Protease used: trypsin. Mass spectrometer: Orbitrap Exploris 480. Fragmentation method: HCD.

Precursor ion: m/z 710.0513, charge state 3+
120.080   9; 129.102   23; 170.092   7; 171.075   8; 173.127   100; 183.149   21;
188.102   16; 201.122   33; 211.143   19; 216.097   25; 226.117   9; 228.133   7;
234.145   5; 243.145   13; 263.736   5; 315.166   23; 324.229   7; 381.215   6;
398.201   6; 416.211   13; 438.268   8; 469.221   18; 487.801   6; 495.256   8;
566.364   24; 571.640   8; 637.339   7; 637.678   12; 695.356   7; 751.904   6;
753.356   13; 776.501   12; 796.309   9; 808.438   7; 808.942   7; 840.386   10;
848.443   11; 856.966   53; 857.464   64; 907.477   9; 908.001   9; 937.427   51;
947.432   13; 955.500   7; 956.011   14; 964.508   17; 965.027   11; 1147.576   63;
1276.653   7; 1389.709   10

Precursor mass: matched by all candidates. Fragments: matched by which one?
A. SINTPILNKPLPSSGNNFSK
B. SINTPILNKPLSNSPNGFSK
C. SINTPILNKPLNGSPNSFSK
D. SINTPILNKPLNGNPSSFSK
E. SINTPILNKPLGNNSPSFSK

The answer is A, SINTPILNKPLPSSGNNFSK.

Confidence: near certain, 99%
Explained peaks: a2 = 173.127; y16^2+i = 857.464; y11 = 1147.576; y16^2 = 856.966; y9 = 937.427; b2 = 201.122; internal NT = 216.097; internal PILNK = 566.364; y1-H2O = 129.102; b3 = 315.166; internal PI-CO = 183.149; internal PI = 211.143; y9^2 = 469.221; y18^2 = 964.508; internal NT-CO = 188.102; y18-NH3^2 = 956.011; b4 = 416.211; y7 = 753.356; internal NK = 243.145; y16-NH3^2 = 848.443; y13 = 1389.709; y8 = 840.386; y17^2 = 907.477; immonium F = 120.080; internal PILN = 438.268; y4 = 495.256; internal PIL = 324.229; b16-NH3^2 = 808.942; y18-H2O^2 = 955.500; internal IN = 228.133; y13^2 = 695.356; y15^2 = 808.438; y3 = 381.215; y14^2 = 751.904; b4-H2O = 398.201; y2 = 234.145